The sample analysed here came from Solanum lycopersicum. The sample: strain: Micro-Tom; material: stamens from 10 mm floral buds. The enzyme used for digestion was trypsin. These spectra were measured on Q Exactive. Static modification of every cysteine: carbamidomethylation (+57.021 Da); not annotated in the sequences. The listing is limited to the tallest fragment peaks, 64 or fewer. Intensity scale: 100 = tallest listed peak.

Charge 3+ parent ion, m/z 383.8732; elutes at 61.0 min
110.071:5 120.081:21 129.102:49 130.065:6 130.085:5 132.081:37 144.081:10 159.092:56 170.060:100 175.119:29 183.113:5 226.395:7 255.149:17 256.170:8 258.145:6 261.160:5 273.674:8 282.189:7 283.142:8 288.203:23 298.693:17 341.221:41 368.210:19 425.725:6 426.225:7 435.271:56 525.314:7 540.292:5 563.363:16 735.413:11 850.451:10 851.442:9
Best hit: WLDGDKFIR
Chance of being right: 99%
Modifications: none | Calculated monoisotopic mass: 1148.5978 Da | Precursor error: -0.1 ppm | Intensity explained: 44% | Organism: Solanum lycopersicum | Neutral mass: 1148.598 Da | Order not fixed by the main ion series: W1-L2, G4-D5
Marked peaks:
Imm-W	159.092
y3	435.271
y1	175.119
y2	288.203
Imm-F	120.081
y6++	368.210
y4	563.363
y6	735.413
y7	850.451
y4-NH3++	273.674
y4++	282.189
y7++ M+1	426.225
y7++	425.725
int(FI)	261.160